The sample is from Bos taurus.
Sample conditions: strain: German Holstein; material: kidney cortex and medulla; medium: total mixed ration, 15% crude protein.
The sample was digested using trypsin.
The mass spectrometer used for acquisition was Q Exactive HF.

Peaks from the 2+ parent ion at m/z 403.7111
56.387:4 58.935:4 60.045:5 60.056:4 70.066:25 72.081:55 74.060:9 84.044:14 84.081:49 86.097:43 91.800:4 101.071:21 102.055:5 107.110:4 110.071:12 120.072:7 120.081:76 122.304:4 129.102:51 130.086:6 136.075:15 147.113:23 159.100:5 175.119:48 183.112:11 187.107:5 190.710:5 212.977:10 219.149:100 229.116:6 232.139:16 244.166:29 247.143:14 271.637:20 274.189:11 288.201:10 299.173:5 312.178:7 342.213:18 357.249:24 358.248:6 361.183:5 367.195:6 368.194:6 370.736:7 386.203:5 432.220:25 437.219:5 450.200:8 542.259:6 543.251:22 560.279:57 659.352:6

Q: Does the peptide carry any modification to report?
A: Nope.

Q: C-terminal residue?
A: Arginine (R)

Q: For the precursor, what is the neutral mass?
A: 805.408 Da. Working: subtract the proton mass 1.00728 from the m/z, then multiply by 2.

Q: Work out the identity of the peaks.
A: 219.149 = a2 | 120.081 = imm. F | 560.279 = y5 | 72.081 = imm. V | 175.119 = y1 | 432.220 = y4 | 543.251 = y5-NH3 | 101.071 = imm. Q | 271.637 = y5-H2O^2+ | 232.139 = y2 | 247.143 = b2 | 84.044 = imm. E-H2O | 659.352 = y6 | 102.055 = imm. E | 361.183 = y3 | 299.173 = VQA internal

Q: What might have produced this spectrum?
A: FVQAEGR (confidence 99%)

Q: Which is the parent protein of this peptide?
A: Tumor necrosis factor receptor type 1-associated DEATH domain protein (TRADD, Q2KI74), residues 272 to 278.

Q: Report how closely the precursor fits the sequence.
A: Calculation gives m/z 403.7114, hence an error of -0.7 ppm.

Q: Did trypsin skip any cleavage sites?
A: Missed sites: 0.